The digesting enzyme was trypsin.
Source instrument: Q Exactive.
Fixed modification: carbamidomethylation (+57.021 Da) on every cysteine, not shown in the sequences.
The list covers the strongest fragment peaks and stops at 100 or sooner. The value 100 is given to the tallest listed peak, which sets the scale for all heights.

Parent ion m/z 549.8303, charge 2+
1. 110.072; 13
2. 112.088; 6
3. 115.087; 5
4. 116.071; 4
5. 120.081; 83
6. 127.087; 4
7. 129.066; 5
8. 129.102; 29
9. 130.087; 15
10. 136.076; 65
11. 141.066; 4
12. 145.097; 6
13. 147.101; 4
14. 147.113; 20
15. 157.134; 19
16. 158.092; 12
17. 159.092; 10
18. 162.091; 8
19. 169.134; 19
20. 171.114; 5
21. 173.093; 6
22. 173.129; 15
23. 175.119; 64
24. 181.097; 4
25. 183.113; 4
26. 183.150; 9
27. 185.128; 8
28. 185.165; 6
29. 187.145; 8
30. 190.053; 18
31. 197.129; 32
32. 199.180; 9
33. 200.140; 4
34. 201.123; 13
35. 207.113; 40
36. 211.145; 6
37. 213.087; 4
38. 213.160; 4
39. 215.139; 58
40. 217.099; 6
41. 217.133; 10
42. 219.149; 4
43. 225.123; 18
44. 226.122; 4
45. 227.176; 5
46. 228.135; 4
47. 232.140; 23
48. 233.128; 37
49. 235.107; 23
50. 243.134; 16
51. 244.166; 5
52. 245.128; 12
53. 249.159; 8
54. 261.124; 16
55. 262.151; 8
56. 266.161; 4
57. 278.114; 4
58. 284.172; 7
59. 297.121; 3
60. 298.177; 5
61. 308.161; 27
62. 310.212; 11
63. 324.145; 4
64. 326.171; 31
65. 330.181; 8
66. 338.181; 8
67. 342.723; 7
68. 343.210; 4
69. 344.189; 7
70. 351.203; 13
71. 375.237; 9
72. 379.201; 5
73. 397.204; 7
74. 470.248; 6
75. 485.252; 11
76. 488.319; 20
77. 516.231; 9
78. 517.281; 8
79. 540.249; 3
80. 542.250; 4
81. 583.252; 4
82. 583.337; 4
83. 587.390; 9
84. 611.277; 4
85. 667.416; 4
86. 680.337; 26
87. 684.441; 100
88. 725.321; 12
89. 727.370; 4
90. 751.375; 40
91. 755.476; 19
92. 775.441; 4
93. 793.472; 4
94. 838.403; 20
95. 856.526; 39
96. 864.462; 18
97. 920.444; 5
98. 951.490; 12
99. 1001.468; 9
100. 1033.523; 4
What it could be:
1. ELTAPVLISR (firm, 99%)
Formula: C49H87N13O15
Matched intensity: 32%
Cleavages seen: 8 of 9
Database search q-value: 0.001
Observed mass: 1097.646 Da
Residues whose order the peaks leave open: E1-L2
Peak annotations:
  175.119 y1 +R
  262.151 y2 +S
  375.237 y3 +I
  488.319 y4 +L
  587.390 y5 +V
  684.441 y6 +P
  342.723 y6^2
  755.476 y7 +A
  856.526 y8 +T
  243.134 b2 +EL
  158.092 y1-17
  245.128 y2-17
  667.416 y6-17
  225.123 b2-18
  326.171 b3-18
  397.204 b4-18
  215.139 a2
  310.212 internal PVL
  112.088 Imm-R-17